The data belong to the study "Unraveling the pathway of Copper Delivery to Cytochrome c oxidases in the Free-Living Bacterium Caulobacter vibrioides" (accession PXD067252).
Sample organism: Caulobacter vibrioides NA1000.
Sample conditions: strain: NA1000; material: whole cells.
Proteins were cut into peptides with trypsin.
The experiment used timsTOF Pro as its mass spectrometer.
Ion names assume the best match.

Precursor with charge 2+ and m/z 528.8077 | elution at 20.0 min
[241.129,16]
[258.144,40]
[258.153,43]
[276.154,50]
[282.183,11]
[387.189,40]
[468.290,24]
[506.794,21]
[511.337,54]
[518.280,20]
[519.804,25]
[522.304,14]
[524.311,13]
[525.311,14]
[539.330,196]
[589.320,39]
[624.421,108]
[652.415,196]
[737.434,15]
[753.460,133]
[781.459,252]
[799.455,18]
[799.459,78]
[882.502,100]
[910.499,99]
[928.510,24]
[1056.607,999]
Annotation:
276.15 → y2 +EK
518.28 → y4 +LE
589.32 → y5 +A
799.46 → y7 +PL
258.15 → b2 +TR
468.29 → b4 +PL
539.33 → b5 +A
652.42 → b6 +L
781.46 → b7 +E
910.50 → b8 +E
258.14 → y2-H2O
387.19 → y3-H2O
241.13 → b2-NH3
522.30 → b5-NH3
511.34 → a5
624.42 → a6
753.46 → a7
882.50 → a8
519.80 → precursor-H2O²⁺
1056.61 → precursor
282.18 → internal-PLA
524.31 → internal-PLALE
Sequence: TRPLALEEK [very high]
Modifications: none
Molecular formula: C46H81N13O15
Monoisotopic mass: 1055.5975 Da
Mass error: +3.2 ppm
Matched intensity: 94%
Bond coverage: 6 of 8
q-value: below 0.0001
Taxon: Caulobacter vibrioides
Stretches of unproven order: T1-R2, P3-L4